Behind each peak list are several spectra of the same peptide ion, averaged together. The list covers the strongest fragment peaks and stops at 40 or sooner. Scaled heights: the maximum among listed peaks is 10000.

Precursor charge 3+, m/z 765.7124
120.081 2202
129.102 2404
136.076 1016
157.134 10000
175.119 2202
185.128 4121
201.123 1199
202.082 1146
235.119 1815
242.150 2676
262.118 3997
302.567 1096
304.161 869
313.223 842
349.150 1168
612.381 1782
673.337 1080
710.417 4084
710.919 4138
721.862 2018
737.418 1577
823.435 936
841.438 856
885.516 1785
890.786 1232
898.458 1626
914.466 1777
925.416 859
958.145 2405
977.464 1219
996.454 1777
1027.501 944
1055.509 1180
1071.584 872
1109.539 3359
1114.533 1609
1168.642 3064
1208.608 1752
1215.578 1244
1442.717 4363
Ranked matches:
  AIGVSN[Deamidated]FYPHVLANFC[Carbamidomethyl]ETVR | 90%
Calculated monoisotopic mass: 2294.1154 Da
Interpreted peaks: [(175.119, "y1"), (925.416, "y7"), (996.454, "y8"), (1109.539, "y9"), (1208.608, "y10"), (673.337, "y11++"), (1442.717, "y12"), (721.862, "y12++"), (1027.501, "y17++"), (185.128, "b2"), (242.150, "b3"), (157.134, "a2"), (201.123, "internal TV"), (235.119, "internal PH"), (262.118, "internal NF"), (120.081, "imm. F"), (136.076, "imm. Y")]

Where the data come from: The specimen is from Escherichia coli. Fragmentation type: HCD.